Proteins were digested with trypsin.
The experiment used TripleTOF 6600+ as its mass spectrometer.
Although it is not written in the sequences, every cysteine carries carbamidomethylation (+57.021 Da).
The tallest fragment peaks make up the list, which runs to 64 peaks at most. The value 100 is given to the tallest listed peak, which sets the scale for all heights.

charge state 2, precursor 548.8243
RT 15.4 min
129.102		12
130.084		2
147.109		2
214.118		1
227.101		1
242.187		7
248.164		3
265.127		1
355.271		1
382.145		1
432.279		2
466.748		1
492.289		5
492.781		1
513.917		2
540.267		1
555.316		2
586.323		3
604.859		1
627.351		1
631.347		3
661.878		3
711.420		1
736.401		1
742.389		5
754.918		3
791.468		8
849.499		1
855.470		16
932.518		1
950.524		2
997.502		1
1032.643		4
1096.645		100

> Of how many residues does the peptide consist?
A total of 9 residues.

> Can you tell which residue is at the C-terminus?
Lysine, i.e. K.

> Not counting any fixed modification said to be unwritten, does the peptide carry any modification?
Yes. Present: oxidation on M4.

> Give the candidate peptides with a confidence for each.
IKIM[+15.9949]YALTK (prob. 99%)

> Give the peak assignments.
129.102: y1-H2O
130.084: y1-NH3
242.187: b2
248.164: y2
355.271: b3
382.145: int. M[+15.9949]YA
432.279: y4
492.289: y8²⁺
736.401: b6
742.389: y6
791.468: y7-CH4SO
849.499: b7
855.470: y7
932.518: b8-H2O
950.524: b8
1096.645: precursor

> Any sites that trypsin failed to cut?
1: after K2.